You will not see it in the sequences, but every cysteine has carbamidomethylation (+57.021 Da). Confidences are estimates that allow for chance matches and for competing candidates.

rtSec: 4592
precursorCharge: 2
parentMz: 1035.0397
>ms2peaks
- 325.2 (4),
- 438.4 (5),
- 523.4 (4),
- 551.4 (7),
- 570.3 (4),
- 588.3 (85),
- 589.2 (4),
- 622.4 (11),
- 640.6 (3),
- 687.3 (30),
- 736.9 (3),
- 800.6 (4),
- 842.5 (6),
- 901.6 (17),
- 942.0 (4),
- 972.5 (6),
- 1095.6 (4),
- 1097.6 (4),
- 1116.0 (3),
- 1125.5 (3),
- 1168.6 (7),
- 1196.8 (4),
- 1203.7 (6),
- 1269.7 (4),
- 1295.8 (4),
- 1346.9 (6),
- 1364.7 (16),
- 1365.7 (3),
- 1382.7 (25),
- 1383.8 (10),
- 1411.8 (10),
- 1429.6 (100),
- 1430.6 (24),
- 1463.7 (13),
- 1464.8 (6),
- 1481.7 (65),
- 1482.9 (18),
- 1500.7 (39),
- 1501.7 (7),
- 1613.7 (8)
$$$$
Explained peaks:
b4-H2O: 325.2
b5-H2O: 438.4
b6-H2O: 551.4
y6-H2O: 570.3
y6: 588.3
y6 13C: 589.2
b7-H2O: 622.4
b7: 640.6
y7: 687.3
y8: 800.6
y9: 901.6
y19++: 942.0
y10: 972.5
b11: 1097.6
b12: 1168.6
y12: 1203.7
b13: 1269.7
b14-H2O: 1364.7
b14-H2O 13C: 1365.7
b14: 1382.7
b14 13C: 1383.8
y14: 1429.6
y14 13C: 1430.6
b15-H2O: 1463.7
b15: 1481.7
b15 13C: 1482.9
y15: 1500.7
y15 13C: 1501.7
y16: 1613.7
Likeliest peptide: SVVGLLAPECAATLVPSGDGR
Certainty: firm
Elemental formula: C88H149N25O30S; Calculated mass: 2068.0623 Da; Precursor mass error: +1.2 ppm; Share of listed intensity explained: 91%; Cleavages seen: 10 of 20; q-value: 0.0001; Protein: hexokinase (HK3, A0A8V0Y5M6); Location: 566-586; Species: Gallus gallus; Order taken from the database: S1-V2, V3-L5, P8-E9, C10-A11, P16-R21

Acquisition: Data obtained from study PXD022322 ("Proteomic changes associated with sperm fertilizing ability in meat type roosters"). The sample under study is from Gallus gallus. Sample conditions: material: spermatozoa. Protease used: trypsin. Note that the instrument was LTQ Orbitrap Velos. MS2 resolution: low (0.5 m/z tolerance).